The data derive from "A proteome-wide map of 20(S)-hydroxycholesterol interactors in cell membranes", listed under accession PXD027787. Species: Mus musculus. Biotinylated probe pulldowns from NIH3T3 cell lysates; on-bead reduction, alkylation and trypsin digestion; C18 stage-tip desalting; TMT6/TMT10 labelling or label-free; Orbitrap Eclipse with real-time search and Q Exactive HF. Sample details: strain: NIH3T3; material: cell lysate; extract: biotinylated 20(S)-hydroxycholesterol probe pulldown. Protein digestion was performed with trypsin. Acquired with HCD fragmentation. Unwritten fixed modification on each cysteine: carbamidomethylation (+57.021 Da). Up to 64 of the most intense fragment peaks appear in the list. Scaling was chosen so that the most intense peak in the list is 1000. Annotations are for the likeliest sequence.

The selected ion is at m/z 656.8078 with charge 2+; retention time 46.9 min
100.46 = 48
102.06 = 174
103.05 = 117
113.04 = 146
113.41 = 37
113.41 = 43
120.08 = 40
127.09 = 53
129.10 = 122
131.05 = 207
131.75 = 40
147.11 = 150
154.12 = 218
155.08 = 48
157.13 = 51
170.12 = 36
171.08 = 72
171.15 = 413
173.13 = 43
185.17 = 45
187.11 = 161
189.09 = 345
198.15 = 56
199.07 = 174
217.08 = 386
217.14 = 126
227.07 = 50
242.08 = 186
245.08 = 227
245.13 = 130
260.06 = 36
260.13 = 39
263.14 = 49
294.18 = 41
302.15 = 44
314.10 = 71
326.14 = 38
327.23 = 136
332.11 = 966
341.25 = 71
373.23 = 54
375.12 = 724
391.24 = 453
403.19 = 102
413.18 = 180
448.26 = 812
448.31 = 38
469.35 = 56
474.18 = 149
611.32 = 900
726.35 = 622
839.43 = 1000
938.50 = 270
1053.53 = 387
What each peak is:
147.11 → y1 +K
294.18 → y2 +F
391.24 → y3 +P
448.26 → y4 +G
611.32 → y5 +Y
726.35 → y6 +D
839.43 → y7 +L
938.50 → y8 +V
1053.53 → y9 +D
131.05 → b1 +[Carbamyl]-S
375.12 → b3 +ED
474.18 → b4 +V
129.10 → y1-H2O
373.23 → y3-H2O
242.08 → b2-H2O
103.05 → a1
127.09 → int GP-CO
155.08 → int GP
217.08 → int ED-CO
217.14 → int PF-CO
227.07 → int ED-H2O
245.08 → int ED
245.13 → int PF
302.15 → int GPF
102.06 → imm(E)
120.08 → imm(F)
Peptide: [Carbamyl]-SEDVLDYGPFK
How sure: 0.90
PTMs: carbamylation on the N-terminus
Formula: C59H85N13O21
Theoretical neutral mass: 1311.5983 Da
Intensity explained: 67%
Measured neutral mass: 1311.601 Da